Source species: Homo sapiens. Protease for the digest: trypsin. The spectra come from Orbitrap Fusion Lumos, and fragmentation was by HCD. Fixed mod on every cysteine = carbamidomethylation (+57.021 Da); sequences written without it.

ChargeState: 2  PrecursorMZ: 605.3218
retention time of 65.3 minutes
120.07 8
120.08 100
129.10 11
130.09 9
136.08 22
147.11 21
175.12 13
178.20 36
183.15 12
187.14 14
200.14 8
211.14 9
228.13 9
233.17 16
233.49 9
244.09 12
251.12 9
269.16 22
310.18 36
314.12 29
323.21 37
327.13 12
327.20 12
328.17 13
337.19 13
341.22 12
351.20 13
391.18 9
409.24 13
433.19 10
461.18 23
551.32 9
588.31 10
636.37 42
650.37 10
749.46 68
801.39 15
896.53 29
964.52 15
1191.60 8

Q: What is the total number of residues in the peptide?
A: It has 10 residues.

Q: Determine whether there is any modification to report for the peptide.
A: Yes. On the peptide: cyclisation to pyroglutamate on the N-terminus.

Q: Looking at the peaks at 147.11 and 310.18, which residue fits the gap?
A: Measured gap 163.07 versus residue mass 163.06: a match to tyrosine (Y).

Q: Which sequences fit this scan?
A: [Gln->pyro-Glu]-QAMFLNLVYK
Confidence: high

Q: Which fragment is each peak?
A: 120.08: Imm-F; 129.10: y1-H2O+; 130.09: y1-NH3+; 136.08: Imm-Y; 147.11: y1+; 200.14: int(LN-CO); 228.13: int(LN); 310.18: y2+; 314.12: b3+; 327.20: int(NLV); 341.22: int(LNL); 409.24: y3+; 433.19: a4+; 461.18: b4+; 636.37: y5+; 749.46: y6+; 801.39: b7+; 896.53: y7+

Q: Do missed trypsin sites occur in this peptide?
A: None present.